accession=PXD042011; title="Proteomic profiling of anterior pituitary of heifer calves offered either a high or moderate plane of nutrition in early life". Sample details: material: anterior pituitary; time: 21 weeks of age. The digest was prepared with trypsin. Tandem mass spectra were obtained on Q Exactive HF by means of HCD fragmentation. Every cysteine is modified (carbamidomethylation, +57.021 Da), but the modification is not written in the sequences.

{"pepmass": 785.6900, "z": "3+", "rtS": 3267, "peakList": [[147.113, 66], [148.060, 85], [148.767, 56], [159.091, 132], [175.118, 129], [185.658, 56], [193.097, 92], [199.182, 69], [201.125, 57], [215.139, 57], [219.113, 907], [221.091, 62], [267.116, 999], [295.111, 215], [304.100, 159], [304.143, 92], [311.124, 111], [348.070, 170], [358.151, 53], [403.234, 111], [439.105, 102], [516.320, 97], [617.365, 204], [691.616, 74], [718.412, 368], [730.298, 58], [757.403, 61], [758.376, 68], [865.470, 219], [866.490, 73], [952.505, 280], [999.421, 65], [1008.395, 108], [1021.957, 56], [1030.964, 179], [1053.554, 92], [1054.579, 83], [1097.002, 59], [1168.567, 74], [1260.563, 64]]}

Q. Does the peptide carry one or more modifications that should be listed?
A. None to report.

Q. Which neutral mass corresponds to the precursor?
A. Result 2354.048 Da; calc: (m/z − 1.00728) × 3.

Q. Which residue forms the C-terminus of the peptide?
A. R, arginine.

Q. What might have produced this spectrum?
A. YMYDNRESQDTSFTTLVER 99%

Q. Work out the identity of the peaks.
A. 175.12 = y1; 215.14 = internal TL; 267.12 = a2; 295.11 = b2; 403.23 = y3; 516.32 = y4; 617.37 = y5; 718.41 = y6; 865.47 = y7; 952.51 = y8; 1021.96 = y17-H2O++; 1030.96 = y17++; 1053.55 = y9; 1168.57 = y10

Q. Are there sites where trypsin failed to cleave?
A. Yes, 1; the enzyme did not cut after R6.

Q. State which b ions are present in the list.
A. b2.

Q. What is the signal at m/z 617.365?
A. The ion at m/z 617.365 is y5, corresponding to the last 5 residues (TLVER), charge 1+.

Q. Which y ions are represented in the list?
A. y1, y3, y4, y5, y6, y7, y8, y9, y10 and y17.